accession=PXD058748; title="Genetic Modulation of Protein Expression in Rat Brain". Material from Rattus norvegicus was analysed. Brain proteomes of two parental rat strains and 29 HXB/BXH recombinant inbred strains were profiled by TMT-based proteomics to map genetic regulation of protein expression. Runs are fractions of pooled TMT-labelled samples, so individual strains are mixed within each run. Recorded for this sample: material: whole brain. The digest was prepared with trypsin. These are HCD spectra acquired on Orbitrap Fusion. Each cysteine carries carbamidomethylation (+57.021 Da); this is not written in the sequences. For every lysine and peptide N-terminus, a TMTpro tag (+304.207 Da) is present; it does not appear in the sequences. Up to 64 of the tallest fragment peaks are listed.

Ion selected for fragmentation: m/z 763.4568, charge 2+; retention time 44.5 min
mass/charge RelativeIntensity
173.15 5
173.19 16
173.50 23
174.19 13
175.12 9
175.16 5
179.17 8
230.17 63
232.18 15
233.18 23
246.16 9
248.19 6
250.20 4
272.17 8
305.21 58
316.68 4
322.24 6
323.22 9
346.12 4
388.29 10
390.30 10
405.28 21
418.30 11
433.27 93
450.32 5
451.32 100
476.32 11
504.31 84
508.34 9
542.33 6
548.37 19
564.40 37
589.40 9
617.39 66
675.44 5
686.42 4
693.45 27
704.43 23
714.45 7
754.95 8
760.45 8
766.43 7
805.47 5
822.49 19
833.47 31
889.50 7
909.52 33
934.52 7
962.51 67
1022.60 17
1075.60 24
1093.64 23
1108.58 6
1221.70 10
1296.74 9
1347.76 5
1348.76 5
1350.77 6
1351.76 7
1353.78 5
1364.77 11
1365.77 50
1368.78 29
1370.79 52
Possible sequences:
1. QALSEEIK (99%)
Modified residues: only the fixed ones | Mass error: -1.2 ppm | Backbone bonds with an ion: 7 of 7 | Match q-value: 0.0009
Fragment annotation: 451.32 is y1, 433.27 is b1, 504.31 is b2, 962.51 is b6, 617.39 is b3, 305.21 is cleaved tag, 564.40 is y2, 909.52 is y5, 833.47 is b5, 693.45 is y3, 1075.60 is b7, 704.43 is b4, 1093.64 is y7, 405.28 is a1, 822.49 is y4, 1022.60 is y6, 476.32 is a2, 589.40 is a3, 754.95 is prec-NH3 2+, 934.52 is a6, 675.44 is y3-H2O, 805.47 is a5, 686.42 is b4-H2O, 346.12 is internal SEE